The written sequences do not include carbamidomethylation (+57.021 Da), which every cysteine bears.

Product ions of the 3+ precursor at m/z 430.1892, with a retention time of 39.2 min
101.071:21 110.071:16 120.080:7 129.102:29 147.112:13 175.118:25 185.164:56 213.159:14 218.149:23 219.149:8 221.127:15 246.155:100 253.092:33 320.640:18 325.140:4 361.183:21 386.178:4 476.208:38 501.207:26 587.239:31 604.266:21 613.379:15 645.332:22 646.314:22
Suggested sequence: TFHDPSQDDAR (confidence 99%)
Elemental formula: C53H77N17O21; Mass error: -1.7 ppm; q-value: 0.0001; From protein: Succinate--CoA ligase [ADP-forming] subunit beta (sucC, Q88FB2); Position in protein: 231-241; Species: Pseudomonas putida; Measured neutral mass: 1287.546 Da; Order not shown by the fragments: T1-H3, P5-S6
Fragment ions: y2 246.155 | y4 476.208 | internal HD 253.092 | y5-NH3 587.239 | b4 501.207 | y1 175.118 | y3 361.183 | imm(Q) 101.071 | y5 604.266 | imm(H) 110.071 | a2 221.127 | imm(F) 120.080 | b3 386.178

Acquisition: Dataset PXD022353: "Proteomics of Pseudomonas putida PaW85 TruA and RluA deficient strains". Material from Pseudomonas putida KT2440 was analysed. The sample: strain: PaW85 (KT2440 isogenic); material: whole cells; genotype: rluA deletion; medium: M9 glucose + casamino acids; time: mid-log phase. The proteins had been digested by trypsin. The spectra were recorded on LTQ Orbitrap XL.